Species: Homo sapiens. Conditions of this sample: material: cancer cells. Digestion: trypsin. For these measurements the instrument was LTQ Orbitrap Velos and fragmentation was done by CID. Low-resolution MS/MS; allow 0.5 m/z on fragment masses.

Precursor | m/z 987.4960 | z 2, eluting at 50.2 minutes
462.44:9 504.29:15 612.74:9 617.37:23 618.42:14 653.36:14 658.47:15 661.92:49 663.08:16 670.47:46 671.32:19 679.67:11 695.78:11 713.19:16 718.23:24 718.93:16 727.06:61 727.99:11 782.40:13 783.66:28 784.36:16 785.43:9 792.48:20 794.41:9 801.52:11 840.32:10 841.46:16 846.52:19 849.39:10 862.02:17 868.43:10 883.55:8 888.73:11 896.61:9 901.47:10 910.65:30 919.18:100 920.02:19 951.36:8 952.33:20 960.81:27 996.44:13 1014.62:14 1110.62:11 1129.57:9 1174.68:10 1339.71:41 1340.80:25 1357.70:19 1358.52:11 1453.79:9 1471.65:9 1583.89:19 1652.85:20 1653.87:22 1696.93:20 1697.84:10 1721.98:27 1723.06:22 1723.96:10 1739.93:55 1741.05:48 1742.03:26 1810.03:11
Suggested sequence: HPSYNSNTLNNDIMLIK
Estimated probability: 99%
Calculated mass: 1972.9677 Da; Error: +5.0 ppm; Matched intensity: 57%; Cleavages seen: 10 of 16; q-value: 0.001; Observed mass: 1972.977 Da; Order not fixed by the main ion series: Y4-N7, N11-D12, L15-K17
Interpreted peaks:
- y4, 504.29
- y5, 617.37
- y7, 846.52
- y8, 960.81
- y10, 1174.68
- y14, 1652.85
- y15, 1739.93
- y16++, 919.18
- b8, 901.47
- b9, 1014.62
- b12, 1357.70
- b14++, 801.52
- y15-H2O, 1721.98
- b7-H2O, 782.40
- b8-H2O, 883.55
- b9-H2O, 996.44
- b10-H2O, 1110.62
- b12-H2O, 1339.71
- b12-H2O++, 670.47
- b13-NH3, 1453.79
- b13-H2O++, 727.06
- b15-H2O, 1696.93
- b16-H2O, 1810.03
- a6, 658.47
- b12-H2O isotope, 1340.80
- b12 isotope, 1358.52
- y14 isotope, 1653.87
- y15-H2O isotope, 1723.06
- y15 isotope, 1741.05